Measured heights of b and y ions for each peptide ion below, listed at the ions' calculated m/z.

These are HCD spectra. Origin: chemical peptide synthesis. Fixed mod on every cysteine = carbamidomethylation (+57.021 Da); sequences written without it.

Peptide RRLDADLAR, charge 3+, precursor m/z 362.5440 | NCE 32
157.108,0.11 b2++
175.119,0.45 y1
213.650,0.02 b3++
246.156,0.23 y2
271.164,0.61 b4++
306.682,0.03 b5++
359.240,0.51 y3
364.196,1.00 b6++
420.738,0.07 b7++
456.257,0.08 b8++
465.262,0.10 y8++
474.267,0.25 y4
545.304,0.29 y5
660.331,0.06 y6

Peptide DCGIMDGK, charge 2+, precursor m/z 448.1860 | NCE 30
147.113,0.10 y1
204.134,0.55 y2
276.065,0.22 b2
319.161,0.34 y3
333.086,0.17 b3
390.673,0.07 y7++
446.170,0.02 b4
450.202,0.50 y4
563.286,0.16 y5
620.307,1.00 y6
780.338,0.02 y7

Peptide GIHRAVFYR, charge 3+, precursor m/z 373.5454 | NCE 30
171.113,0.03 b2
175.119,0.20 y1
232.640,0.08 b4++
268.159,0.03 b5++
338.182,0.09 y2
406.232,0.15 y6++
464.273,0.06 b4
474.762,1.00 y7++
485.251,0.19 y3
535.310,0.03 b5
584.319,0.05 y4
655.356,0.16 y5

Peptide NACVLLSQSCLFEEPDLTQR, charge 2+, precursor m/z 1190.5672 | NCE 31
175.119,0.11 y1
186.087,0.11 b2
303.178,0.08 y2
346.118,0.53 b3
404.225,0.16 y3
445.186,0.45 b4
517.309,0.44 y4
558.270,0.38 b5
632.336,0.04 y5
671.354,0.15 b6
729.389,1.00 y6
758.387,0.06 b7
858.432,0.40 y7
886.445,0.02 b8
973.477,0.04 b9
987.474,0.28 y8
1134.543,0.37 y9
1247.627,0.16 y10
1407.657,0.21 y11
1494.689,0.38 y12
1622.748,0.20 y13
1709.780,0.52 y14
1822.864,0.21 y15
1935.948,0.10 y16

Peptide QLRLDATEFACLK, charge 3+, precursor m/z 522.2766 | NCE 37
147.113,0.41 y1
242.150,0.03 b2
260.197,0.48 y2
313.685,0.05 b5++
319.670,0.05 y5++
349.203,0.02 b6++
398.251,0.08 b3
420.228,0.75 y3
491.265,0.99 y4
511.335,0.06 b4
626.362,1.00 b5
638.333,1.00 y5
662.340,0.05 y11++
697.399,0.47 b6
709.858,0.02 b12++
718.882,0.03 y12++
767.376,0.39 y6
798.447,0.18 b7
868.423,0.08 y7
927.489,0.22 b8
939.460,0.02 y8

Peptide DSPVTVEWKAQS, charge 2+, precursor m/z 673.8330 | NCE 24
106.050,0.03 y1
203.066,0.05 b2
234.108,0.06 y2
300.119,0.07 b3
305.146,0.02 y3
399.187,0.15 b4
433.241,0.12 y4
500.235,0.11 b5
524.277,0.01 y9++
572.803,1.00 y10++
599.304,0.07 b6
616.320,0.04 y11++
619.320,0.20 y5
621.312,0.11 b11++
728.346,0.06 b7
748.362,0.36 y6
847.431,0.21 y7
914.425,0.04 b8
948.479,0.39 y8
1047.547,0.04 y9
1113.557,0.07 b10
1144.600,0.04 y10

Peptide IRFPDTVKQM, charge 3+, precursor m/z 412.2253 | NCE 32
150.058,0.29 y1
209.134,0.06 b3++
270.192,0.81 b2
278.117,0.23 y2
315.174,0.05 b5++
406.212,0.48 y3
417.261,1.00 b3
505.280,0.10 y4
543.309,0.16 b9++
606.328,0.06 y5
629.341,0.83 b5
730.388,0.21 b6
829.457,0.13 b7
957.552,0.12 b8

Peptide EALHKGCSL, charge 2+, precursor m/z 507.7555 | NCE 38
110.071,0.84 imm H
132.102,0.44 y1
201.087,0.51 b2
219.134,0.46 y2
351.174,0.52 y6++
407.716,0.13 y7++
442.208,0.14 b8++
443.234,0.09 y8++
564.281,0.84 y5
579.325,0.05 b5
636.346,0.08 b6
701.340,1.00 y6
796.377,0.06 b7
814.424,0.19 y7
883.409,0.07 b8
885.461,0.06 y8

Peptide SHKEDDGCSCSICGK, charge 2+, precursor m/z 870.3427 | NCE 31
147.113,0.03 y1
204.134,0.18 y2
225.098,1.00 b2
353.193,0.22 b3
364.165,0.66 y3
477.249,0.09 y4
482.236,0.24 b4
564.281,0.13 y5
597.263,0.14 b5
712.290,0.24 b6
724.312,0.08 y6
758.297,0.44 y13++
768.779,0.07 b13++
811.344,0.10 y7
826.827,0.17 y14++
929.342,0.06 b8
1028.396,0.31 y9
1143.423,0.12 y10
1176.404,0.06 b10
1258.450,0.23 y11
1263.437,0.06 b11
1376.521,0.11 b12
1387.492,0.37 y12
1515.587,0.23 y13
1536.551,0.06 b13